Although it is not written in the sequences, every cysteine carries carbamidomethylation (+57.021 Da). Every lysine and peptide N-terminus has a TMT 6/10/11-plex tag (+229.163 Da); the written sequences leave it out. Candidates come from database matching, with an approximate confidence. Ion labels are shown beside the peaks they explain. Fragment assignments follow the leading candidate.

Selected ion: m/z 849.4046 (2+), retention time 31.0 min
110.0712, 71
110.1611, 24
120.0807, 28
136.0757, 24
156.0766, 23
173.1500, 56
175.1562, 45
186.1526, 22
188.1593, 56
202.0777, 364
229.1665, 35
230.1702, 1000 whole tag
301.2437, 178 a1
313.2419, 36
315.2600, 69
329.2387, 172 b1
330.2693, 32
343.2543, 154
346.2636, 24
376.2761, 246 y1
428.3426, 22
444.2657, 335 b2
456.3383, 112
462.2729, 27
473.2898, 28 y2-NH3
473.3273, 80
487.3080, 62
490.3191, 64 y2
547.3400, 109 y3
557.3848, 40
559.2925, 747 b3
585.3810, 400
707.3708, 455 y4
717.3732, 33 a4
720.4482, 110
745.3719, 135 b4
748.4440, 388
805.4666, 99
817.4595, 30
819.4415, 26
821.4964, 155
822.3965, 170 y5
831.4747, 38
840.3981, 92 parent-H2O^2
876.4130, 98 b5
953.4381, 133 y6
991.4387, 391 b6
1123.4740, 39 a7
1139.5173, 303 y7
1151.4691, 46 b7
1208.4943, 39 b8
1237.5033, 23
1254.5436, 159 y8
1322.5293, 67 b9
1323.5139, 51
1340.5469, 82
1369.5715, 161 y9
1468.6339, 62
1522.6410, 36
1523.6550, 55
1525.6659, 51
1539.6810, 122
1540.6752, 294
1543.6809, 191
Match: VN[Deamidated]DWMDCGNK
Posterior probability: 99%
Other possibilities: none found
Calculated mass: 1696.7955 Da; Precursor error: -0.5 ppm; Intensity explained: 59%; Backbone bonds with an ion: 9 of 9; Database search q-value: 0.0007; Precursor neutral mass: 1696.795 Da

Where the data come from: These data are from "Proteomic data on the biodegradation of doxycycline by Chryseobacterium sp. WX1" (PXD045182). The sample analysed here came from Chryseobacterium sp. P567. Experimental condition: strain: WX1; material: cells; time: 24 h; medium: doxycycline degradation medium. The peptides come from proteins digested with trypsin. Instrument and fragmentation method: Orbitrap Exploris 480, HCD.